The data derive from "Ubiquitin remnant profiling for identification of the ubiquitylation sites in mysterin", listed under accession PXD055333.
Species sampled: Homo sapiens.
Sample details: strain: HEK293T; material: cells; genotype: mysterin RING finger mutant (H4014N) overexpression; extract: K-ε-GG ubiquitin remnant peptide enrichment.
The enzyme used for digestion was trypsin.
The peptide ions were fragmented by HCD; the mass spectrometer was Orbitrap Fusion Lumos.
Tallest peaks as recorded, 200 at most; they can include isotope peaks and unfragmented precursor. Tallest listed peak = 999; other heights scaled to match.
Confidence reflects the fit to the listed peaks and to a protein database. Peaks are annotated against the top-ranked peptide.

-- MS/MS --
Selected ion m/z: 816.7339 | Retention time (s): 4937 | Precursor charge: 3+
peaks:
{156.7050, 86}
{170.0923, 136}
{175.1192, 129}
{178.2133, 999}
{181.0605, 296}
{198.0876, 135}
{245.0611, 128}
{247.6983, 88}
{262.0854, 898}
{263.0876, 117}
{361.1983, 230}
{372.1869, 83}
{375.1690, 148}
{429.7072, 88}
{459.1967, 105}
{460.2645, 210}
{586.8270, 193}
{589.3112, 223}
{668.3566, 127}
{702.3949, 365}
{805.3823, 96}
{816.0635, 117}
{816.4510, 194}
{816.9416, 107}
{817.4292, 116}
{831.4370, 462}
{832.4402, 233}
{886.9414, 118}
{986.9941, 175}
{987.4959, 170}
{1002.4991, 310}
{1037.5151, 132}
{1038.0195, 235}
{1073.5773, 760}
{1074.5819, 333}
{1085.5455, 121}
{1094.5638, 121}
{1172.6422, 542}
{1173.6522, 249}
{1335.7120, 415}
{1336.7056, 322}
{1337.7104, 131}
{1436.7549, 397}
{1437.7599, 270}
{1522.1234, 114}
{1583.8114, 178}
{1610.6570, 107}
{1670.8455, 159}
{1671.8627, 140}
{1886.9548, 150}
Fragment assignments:
| m/z | ion |
|---|---|
| 175.1192 | y1 |
| 361.1983 | y2 |
| 460.2645 | y3 |
| 589.3112 | y4 |
| 702.3949 | y5 |
| 831.4370 | y6 |
| 1073.5773 | y7 |
| 1172.6422 | y8 |
| 586.8270 | y8(2+) |
| 1335.7120 | y9 |
| 668.3566 | y9(2+) |
| 1436.7549 | y10 |
| 1583.8114 | y11 |
| 1670.8455 | y12 |
| 986.9941 | y16(2+) |
| 1037.5151 | y17(2+) |
| 262.0854 | b2 |
| 375.1690 | b3 |
| 1085.5455 | y18-NH3(2+) |
| 198.0876 | b2-CH4SO |
| 245.0611 | b2-NH3 |
| 459.1967 | b4-NH3 |
| 372.1869 | internal K(gg)E |
| 263.0876 | b2 M+1 |
| 832.4402 | y6 M+1 |
| 987.4959 | y16(2+) M+1 |
| 1038.0195 | y17(2+) M+1 |
| 1074.5819 | y7 M+1 |
| 1173.6522 | y8 M+1 |
| 1336.7056 | y9 M+1 |
| 1337.7104 | y9 M+2 |
| 1437.7599 | y10 M+1 |
| 1671.8627 | y12 M+1 |
Peptide candidates:
1. NM(ox)LTSSGASFTYVK(gg)EIEVWR (99%)
PTMs: oxidation on M2 and a diglycine remnant of ubiquitin on K14
Elemental formula: C108H166N28O35S
Precursor error: +0.3 ppm
Bonds covered: 15 of 19
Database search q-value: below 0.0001
Protein match: E3 ubiquitin-protein ligase RNF213 (RNF213, Q63HN8)
Taxon: Homo sapiens
Neutral mass: 2447.180 Da
Stretches of unproven order: N1-M2, S5-A8